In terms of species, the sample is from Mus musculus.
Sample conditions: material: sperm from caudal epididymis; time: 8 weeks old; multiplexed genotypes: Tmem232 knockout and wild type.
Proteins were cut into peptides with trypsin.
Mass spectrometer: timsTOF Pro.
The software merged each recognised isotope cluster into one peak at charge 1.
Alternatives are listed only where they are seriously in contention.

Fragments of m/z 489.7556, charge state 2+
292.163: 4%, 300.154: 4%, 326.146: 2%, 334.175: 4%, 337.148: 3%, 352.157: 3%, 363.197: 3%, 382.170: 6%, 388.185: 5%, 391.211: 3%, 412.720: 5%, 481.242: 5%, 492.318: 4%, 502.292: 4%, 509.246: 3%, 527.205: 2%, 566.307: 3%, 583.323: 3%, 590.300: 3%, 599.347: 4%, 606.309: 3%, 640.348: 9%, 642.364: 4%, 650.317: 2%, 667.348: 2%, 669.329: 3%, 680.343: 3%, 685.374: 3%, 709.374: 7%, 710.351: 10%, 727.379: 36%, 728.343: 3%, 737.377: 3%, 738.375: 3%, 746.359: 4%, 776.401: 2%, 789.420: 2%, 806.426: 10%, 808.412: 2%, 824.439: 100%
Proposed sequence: GPPSGTGLHR (confidence 99%)
PTMs: none
Calculated monoisotopic mass: 977.5043 Da
Mass error: -7.8 ppm
Species: Mus musculus
Identified fragments:
292.163 → y_5^2
412.720 → y_8^2
481.242 → precursor-NH3^2
566.307 → y_5-NH3
583.323 → y_5
640.348 → y_6
667.348 → b_8
709.374 → y_7-H2O
710.351 → y_7-NH3
727.379 → y_7
806.426 → y_8-H2O
824.439 → y_8